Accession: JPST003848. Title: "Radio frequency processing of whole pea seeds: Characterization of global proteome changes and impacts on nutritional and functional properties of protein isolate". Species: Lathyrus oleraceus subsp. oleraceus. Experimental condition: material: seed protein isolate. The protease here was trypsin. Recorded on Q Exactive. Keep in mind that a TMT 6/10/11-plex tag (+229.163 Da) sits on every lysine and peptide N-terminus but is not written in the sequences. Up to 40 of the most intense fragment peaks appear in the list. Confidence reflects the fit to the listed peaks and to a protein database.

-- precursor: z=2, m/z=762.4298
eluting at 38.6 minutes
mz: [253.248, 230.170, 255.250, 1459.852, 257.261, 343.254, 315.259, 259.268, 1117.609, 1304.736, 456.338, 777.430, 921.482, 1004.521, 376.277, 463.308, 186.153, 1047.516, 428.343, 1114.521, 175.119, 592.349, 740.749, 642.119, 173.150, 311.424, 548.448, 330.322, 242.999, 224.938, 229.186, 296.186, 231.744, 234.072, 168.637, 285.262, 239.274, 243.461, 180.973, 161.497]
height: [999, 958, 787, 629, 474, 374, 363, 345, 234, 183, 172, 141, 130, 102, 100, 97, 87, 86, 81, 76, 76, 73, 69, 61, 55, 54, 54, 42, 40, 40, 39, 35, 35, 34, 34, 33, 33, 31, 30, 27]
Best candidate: ILM(ox)GSGQESK
Confidence in the match: near certain, 99%
PTMs: oxidation on M3
Molecular formula: C59[13C]8H116N14[15N]2O21S
Monoisotopic mass: 1522.8431 Da
Share of listed intensity explained: 39%
Bond coverage: 7 of 9
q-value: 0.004
Observed mass: 1522.845 Da
Order taken from the database: G4-S5, G6-Q7
Peak labels:
ion	m/z
intact tag	230.170
b1	343.254
a1	315.259
y9-CH4SO	1117.609
b2	456.338
y5	777.430
y7	921.482
y8-CH4SO	1004.521
y1	376.277
y2	463.308
a2	428.343
y3	592.349